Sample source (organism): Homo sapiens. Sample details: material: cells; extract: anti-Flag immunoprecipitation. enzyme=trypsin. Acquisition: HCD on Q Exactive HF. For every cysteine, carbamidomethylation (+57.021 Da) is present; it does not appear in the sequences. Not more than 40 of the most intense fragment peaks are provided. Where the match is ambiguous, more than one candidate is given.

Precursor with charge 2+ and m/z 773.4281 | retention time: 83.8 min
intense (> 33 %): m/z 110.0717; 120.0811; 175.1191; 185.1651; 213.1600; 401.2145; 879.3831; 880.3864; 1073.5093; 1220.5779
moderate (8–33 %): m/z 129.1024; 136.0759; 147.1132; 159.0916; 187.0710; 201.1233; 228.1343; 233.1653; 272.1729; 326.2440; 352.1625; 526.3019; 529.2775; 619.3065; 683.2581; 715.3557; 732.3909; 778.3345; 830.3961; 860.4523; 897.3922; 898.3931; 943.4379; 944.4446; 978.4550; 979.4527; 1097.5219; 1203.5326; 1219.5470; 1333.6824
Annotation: 147.1132 y1 | 526.3019 y4 | 1333.6824 y11 | 213.1600 b2 | 326.2440 b3 | 129.1024 y1-H2O | 185.1651 a2 | 110.0717 immonium H | 120.0811 immonium F
Possible peptides:
1. VILFSDLTMHELK: about even, 45%